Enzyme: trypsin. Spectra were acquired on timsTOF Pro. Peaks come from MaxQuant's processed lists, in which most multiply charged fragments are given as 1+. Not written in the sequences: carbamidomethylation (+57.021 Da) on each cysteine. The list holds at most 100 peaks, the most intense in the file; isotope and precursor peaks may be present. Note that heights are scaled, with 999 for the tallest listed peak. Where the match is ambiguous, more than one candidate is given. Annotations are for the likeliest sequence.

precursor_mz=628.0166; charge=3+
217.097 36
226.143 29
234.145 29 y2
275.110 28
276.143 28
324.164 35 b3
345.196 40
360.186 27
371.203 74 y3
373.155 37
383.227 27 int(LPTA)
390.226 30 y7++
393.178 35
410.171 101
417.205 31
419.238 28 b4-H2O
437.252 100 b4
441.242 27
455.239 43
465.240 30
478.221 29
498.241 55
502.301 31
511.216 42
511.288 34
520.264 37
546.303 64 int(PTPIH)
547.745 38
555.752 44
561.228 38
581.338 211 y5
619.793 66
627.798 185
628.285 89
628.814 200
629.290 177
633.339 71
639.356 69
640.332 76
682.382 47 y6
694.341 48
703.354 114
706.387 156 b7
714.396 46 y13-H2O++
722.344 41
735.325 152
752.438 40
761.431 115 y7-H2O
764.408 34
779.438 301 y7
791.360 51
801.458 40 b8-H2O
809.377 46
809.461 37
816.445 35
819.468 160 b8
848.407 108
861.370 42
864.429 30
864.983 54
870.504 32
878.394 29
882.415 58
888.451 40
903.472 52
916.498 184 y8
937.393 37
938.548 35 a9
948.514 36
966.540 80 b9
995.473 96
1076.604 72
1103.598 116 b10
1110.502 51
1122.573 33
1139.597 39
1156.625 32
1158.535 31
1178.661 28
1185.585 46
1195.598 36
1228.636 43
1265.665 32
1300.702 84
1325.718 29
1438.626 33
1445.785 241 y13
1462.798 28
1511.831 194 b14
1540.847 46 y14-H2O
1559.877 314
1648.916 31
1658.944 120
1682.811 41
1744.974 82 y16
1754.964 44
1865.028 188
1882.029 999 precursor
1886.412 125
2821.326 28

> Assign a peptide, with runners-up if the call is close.
HSVLPTALFHPTPIHSK (99%)

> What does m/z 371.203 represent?
Identity of m/z 371.203: y3 - the last 3 residues (HSK), charge 1+.